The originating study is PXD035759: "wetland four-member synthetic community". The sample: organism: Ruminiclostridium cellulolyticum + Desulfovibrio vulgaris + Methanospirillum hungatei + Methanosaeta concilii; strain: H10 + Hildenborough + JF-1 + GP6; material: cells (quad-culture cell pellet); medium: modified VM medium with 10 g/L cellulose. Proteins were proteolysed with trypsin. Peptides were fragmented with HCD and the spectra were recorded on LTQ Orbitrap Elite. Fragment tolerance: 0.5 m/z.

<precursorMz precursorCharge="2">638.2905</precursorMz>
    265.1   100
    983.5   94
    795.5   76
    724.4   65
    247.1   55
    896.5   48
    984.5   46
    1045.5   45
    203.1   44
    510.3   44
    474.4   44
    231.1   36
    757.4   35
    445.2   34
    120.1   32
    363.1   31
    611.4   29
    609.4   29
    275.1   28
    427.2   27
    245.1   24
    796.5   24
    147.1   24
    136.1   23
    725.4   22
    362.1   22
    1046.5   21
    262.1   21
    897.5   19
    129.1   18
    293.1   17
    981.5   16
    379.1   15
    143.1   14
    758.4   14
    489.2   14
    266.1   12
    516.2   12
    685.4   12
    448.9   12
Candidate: EYSTADVFTDK
Confidence: near certain
Molecular formula: C56H82N12O22 | Theoretical neutral mass: 1274.5667 Da | Precursor error: -0.2 ppm | Explained intensity: 63% | Backbone bonds with an ion: 9 of 10 | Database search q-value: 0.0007 | Source protein: cellulase (Ccel_2442, B8I606) | Location: 53-63 | Neutral mass: 1274.566 Da | Specificity: one end was not made by the enzyme
Fragment annotation:
147.1,y1
262.1,y2
363.1,y3
510.3,y4
609.4,y5
724.4,y6
795.5,y7
896.5,y8
448.9,y8^2
983.5,y9
293.1,b2
129.1,y1-H2O
245.1,y2-NH3
275.1,b2-H2O
362.1,b3-H2O
265.1,a2
120.1,Imm-F
136.1,Imm-Y
725.4,y6 iso1
796.5,y7 iso1
897.5,y8 iso1
984.5,y9 iso1